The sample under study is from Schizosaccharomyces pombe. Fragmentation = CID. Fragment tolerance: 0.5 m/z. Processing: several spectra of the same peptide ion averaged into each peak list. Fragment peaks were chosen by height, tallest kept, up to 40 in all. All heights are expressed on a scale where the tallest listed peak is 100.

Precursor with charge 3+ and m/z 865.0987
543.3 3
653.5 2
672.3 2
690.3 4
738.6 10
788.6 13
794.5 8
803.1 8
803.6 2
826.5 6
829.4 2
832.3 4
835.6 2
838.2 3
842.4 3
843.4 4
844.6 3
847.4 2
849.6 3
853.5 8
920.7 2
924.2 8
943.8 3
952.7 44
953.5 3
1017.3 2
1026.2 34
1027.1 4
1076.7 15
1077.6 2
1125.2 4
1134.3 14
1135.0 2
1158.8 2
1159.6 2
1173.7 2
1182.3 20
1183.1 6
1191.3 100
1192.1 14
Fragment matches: 543.3: b5; 653.5: y12++; 672.3: b6-H2O; 690.3: b6; 738.6: y14++; 788.6: y22-H2O+++; 803.1: y15++; 842.4: b8-H2O; 843.4: b8-NH3; 924.2: y17++; 952.7: y18++; 1026.2: y19++; 1076.7: y20++; 1134.3: y21++; 1158.8: y11; 1182.3: y22-H2O++; 1191.3: y22++
Sequence: VINDTFGIEEGLM[Oxidation]TTVHATTATQK (0.90)
Modified residues: oxidation on M13
Elemental formula: C111H181N29O40S
Backbone bonds with an ion: 10 of 23